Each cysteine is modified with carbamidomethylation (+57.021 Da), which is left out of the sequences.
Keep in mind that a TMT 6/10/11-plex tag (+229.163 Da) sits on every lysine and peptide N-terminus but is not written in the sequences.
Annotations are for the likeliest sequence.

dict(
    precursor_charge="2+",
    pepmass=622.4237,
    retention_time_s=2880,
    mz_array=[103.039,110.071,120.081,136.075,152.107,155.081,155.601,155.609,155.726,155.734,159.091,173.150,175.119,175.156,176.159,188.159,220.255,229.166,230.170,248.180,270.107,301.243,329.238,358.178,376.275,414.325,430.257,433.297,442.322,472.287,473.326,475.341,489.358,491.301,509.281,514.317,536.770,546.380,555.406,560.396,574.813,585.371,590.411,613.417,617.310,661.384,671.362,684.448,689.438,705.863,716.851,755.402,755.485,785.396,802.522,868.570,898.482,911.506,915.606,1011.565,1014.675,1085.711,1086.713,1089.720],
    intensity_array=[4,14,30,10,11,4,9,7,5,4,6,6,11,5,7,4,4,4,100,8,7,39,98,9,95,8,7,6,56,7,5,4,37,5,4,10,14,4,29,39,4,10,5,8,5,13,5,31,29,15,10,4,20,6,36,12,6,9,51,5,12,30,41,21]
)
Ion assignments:
376.275	y1
489.358	y2
560.396	y3
689.438	y4
802.522	y5
915.606	y6
329.238	b1
442.322	b2
555.406	b3
684.448	b4
755.485	b5
868.570	b6
301.243	a1
414.325	a2
613.417	precursor-H2O²⁺
230.170	whole tag
Matches:
  VILEALK | firm, 99%
Mods: only the fixed ones | Elemental formula: C53[13C]8H108N10[15N]2O14 | Calculated mass: 1242.8317 Da | Error: +0.9 ppm | Explained intensity: 61% | Cleavages seen: 6 of 6 | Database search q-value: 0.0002

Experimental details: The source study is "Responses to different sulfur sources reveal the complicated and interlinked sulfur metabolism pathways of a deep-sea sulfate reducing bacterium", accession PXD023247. Species: Oceanidesulfovibrio marinus. Sample conditions: run type: fraction series; strain: CS1; material: cells. Digest: trypsin. Measured on Q Exactive Plus (HCD).